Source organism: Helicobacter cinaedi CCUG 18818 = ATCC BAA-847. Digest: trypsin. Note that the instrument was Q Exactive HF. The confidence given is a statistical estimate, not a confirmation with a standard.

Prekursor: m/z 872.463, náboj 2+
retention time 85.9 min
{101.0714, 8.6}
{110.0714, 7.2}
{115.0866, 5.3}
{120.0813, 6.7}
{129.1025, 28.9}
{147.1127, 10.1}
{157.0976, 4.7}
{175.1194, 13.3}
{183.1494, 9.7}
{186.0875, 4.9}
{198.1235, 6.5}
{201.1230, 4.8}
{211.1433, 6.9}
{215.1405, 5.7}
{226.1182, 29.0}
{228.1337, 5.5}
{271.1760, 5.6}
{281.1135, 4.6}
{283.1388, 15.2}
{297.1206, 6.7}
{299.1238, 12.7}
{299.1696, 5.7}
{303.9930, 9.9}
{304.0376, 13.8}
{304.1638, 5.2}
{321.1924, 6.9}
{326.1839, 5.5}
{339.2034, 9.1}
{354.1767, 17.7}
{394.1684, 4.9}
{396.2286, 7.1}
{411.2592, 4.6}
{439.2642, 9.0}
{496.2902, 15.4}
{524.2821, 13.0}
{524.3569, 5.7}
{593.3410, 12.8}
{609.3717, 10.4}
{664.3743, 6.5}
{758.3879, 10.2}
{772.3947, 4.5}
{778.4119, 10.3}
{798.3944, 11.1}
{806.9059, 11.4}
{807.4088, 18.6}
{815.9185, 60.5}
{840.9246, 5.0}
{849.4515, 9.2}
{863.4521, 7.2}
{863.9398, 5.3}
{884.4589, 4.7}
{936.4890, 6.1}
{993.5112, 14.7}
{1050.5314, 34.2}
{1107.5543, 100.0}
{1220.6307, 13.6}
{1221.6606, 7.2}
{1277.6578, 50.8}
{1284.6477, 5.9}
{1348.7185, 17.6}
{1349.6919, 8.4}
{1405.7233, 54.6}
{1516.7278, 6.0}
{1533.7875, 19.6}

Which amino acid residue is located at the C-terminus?
Residue: arginine (R).

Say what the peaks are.
175.1194 y1 +R | 593.3410 y5 | 664.3743 y6 +A | 778.4119 y7 +N | 849.4515 y8 +A | 936.4890 y9 +S | 993.5112 y10 +G | 1050.5314 y11 +G | 1107.5543 y12 +G | 1220.6307 y13 +L | 1277.6578 y14 +G | 1348.7185 y15 +A | 1405.7233 y16 +G | 1533.7875 y17 +Q | 815.9185 y18 2+ +P | 211.1433 b2 +IP | 339.2034 b3 +Q | 396.2286 b4 +G | 524.2821 b6 +AG | 271.1760 y2-NH3 | 1516.7278 y17-NH3 | 758.3879 y17-H2O 2+ | 806.9059 y18-H2O 2+ | 807.4088 y18-NH3 2+ | 321.1924 b3-H2O | 183.1494 a2 | 496.2902 a6 | 863.4521 prec-H2O 2+ | 863.9398 prec-NH3 2+ | 186.0875 int(QG) | 198.1235 int(PQ-CO) | 226.1182 int(PQ) | 228.1337 int(GLG) | 283.1388 int(PQG) | 299.1696 int(GAGL) | 354.1767 int(PQGA) | 101.0714 Imm-Q | 120.0813 Imm-F

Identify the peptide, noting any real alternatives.
IPQGAGLGGGSANAGTFLR [0.99]

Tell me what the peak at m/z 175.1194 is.
The ion y1 gives the peak at m/z 175.1194; it corresponds to the last residue (R), charge 1+.